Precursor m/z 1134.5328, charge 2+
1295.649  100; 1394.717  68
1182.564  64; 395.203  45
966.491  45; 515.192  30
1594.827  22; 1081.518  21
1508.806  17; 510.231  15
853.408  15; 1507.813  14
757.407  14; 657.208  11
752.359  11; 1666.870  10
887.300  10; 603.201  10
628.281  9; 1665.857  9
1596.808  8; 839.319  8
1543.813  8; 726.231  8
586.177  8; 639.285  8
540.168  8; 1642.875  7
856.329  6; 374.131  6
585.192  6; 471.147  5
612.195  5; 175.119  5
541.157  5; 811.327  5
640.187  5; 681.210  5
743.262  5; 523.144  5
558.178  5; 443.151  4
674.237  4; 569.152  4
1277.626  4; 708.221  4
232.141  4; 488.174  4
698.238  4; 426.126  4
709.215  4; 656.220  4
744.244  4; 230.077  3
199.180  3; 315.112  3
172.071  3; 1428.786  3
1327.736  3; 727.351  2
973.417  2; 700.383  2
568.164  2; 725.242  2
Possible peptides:
#1 [Carbamidomethyl]-GGSDNDASLVITDLTLEDYGR, 0.20
#2 GGSD[Carbamidomethyl]NDASLVITDLTLEDYGR, 0.10
The site of the modification is ambiguous.
Peaks accounted for (best match):
- y(1), 175.12
- y(2), 232.14
- y(3), 395.20
- y(4), 510.23
- y(6), 752.36
- y(7), 853.41
- y(8), 966.49
- y(9), 1081.52
- y(10), 1182.56
- y(11), 1295.65
- y(12), 1394.72
- y(13), 1507.81
- y(14), 1594.83
- y(15), 1665.86
- b(2), 172.07
- b(4), 374.13
- b(5), 488.17
- b(6), 603.20
- b(7), 674.24
- b(10), 973.42
- b(5)-17, 471.15
- b(6)-18, 585.19
- b(6)-17, 586.18
- b(7)-17, 657.21
- b(8)-18, 743.26
- b(8)-17, 744.24
- int(DN), 230.08
- y(13) M+1, 1508.81
- y(15) M+1, 1666.87

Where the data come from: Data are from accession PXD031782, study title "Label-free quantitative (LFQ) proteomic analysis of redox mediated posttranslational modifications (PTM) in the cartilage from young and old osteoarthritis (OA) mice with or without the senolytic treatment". The origin of the sample is Mus musculus. Sample conditions: strain: C57BL/6; material: knee joint cartilage; health: osteoarthritis (anterior cruciate ligament transection). The peptides result from digestion with trypsin. The mass spectrometer used for acquisition was Q Exactive HF.